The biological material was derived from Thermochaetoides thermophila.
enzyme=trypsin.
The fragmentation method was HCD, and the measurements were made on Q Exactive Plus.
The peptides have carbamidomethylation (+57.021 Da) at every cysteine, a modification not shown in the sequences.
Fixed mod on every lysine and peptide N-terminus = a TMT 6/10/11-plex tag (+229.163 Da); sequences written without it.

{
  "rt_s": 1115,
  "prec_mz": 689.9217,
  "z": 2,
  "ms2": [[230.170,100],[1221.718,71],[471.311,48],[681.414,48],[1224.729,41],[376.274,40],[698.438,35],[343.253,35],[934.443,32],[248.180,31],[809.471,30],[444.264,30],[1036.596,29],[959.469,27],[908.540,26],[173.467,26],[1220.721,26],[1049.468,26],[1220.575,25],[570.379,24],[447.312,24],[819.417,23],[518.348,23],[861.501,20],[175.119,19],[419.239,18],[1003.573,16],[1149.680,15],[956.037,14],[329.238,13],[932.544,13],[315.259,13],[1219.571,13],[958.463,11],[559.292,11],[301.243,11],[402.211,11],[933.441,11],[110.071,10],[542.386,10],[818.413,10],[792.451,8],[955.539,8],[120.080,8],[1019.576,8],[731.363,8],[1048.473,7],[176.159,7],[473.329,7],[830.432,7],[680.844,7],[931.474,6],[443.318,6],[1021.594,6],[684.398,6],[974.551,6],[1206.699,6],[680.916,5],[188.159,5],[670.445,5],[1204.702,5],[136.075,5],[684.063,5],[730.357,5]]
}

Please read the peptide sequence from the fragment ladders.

Given a precursor m/z of 689.9217 and a charge of 2+, the neutral mass equals 1377.829 Da.

y series, read from the C-terminus, beginning at water plus a proton (19.018):
y1 376.274: +357.256 = K(+229.16)
y2 447.312: +71.038 = A
y3 518.348: +71.036 = A
y4 681.414: +163.066 = Y
y5 809.471: +128.057 = Q
y6 908.540: +99.069 = V
y7 1036.596: +128.056 = Q
Delta (MH+ - last y): 342.24 = L/I with the terminal +229.16

b ladder (N-terminus first), start = proton (1.007):
b1 343.253: +342.246 = L/I with the terminal +229.16
b2 471.311: +128.058 = Q
b3 570.379: +99.068 = V
b4 698.438: +128.059 = Q
b5 861.501: +163.063 = Y
b6 932.544: +71.043 = A
b7 1003.573: +71.029 = A
Subtracting water and the last b ion from MH+: 357.25 = K(+229.16)

Peptide: LQVQYAAK | calculated mass: 1377.839 Da. These steps cannot tell L from I.

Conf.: 90%
Labelled peaks: tag ion = 230.170, b2 = 471.311, y4 = 681.414, y1 = 376.274, b4 = 698.438, b1 = 343.253, y5 = 809.471, y7 = 1036.596, y6 = 908.540, b3 = 570.379, y2 = 447.312, y3 = 518.348, b5 = 861.501, b7 = 1003.573, b6 = 932.544, a1 = 315.259, a3 = 542.386, y7-NH3 = 1019.576, a2 = 443.318, parent-H2O²⁺ = 680.916, a4 = 670.445, imm. Y = 136.075